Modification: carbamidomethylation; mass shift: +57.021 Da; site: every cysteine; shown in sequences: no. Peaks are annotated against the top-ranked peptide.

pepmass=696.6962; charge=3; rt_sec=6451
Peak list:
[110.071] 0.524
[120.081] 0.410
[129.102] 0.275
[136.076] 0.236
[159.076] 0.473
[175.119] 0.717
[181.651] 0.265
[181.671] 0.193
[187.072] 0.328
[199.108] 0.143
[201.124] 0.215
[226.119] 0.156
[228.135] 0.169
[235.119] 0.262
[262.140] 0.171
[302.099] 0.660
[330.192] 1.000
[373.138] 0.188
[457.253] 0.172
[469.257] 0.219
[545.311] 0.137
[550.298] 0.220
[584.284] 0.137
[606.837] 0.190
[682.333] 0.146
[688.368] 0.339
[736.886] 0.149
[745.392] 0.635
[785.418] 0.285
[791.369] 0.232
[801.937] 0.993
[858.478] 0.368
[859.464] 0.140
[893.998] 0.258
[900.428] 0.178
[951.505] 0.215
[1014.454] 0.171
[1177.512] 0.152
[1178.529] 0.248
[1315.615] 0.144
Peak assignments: 175.12 is y1+ +R | 688.37 is y6+ | 785.42 is y7+ +P | 550.30 is y10++ +ASR | 606.84 is y11++ +L | 745.39 is y13++ +NY | 801.94 is y14++ +L | 858.48 is y15++ +L | 894.00 is y16++ +A | 951.51 is y17++ +D | 187.07 is b2+ +DA | 302.10 is b3+ +D | 373.14 is b4+ +A | 736.89 is y13-NH3++ | 159.08 is a2+ | 228.14 is int LN | 136.08 is imm(Y)
Top candidate: DADALLNYLASRPEVIGDR
Estimated confidence: very high
Elemental formula: C90H146N26O31
Theoretical neutral mass: 2087.0647 Da
Precursor error: +1.0 ppm
Explained intensity: 53%
Bonds covered: 10 of 18
From protein: Probable alanine rich hydrolase (Rv2765, I6XF92)
Protein's organism: Mycobacterium tuberculosis
Measured neutral mass: 2087.067 Da

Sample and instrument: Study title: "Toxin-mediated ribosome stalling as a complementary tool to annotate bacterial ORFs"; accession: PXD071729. The sample material stems from Mycobacterium tuberculosis H37Rv. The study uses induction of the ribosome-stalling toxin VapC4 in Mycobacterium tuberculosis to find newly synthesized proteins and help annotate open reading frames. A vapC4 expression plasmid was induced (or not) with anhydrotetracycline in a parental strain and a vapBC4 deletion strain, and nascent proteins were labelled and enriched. Enzymatic digestion was performed using trypsin. Run on Orbitrap Eclipse.